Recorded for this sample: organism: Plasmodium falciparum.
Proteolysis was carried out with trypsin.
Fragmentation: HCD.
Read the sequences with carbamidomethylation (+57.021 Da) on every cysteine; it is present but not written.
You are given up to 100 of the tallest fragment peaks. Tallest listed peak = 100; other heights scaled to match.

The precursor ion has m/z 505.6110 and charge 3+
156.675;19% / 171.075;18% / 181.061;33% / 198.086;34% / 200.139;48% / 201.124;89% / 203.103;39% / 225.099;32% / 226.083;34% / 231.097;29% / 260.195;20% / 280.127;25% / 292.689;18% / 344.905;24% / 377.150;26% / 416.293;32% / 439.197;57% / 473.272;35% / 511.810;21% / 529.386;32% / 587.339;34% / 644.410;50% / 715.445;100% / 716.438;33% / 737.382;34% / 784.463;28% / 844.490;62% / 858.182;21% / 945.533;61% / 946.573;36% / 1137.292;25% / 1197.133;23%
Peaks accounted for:
mz,ion
416.293,y3 +IRK
529.386,y4 +I
644.410,y5 +D
715.445,y6 +A
844.490,y7 +E
945.533,y8 +T
473.272,y8 2+
200.139,y3-NH3 2+
225.099,b2-H2O
226.083,b2-NH3
439.197,b4-H2O
203.103,int. TE-CO
231.097,int. TE
Match: QNVDITEADIIRK
Confidence: high, 99%
Modified residues: none; Theoretical neutral mass: 1513.8100 Da; Explained intensity: 52%; Bonds covered: 6 of 12; Measured neutral mass: 1513.811 Da; Order not fixed by the main ion series: Q1-I5, I11-K13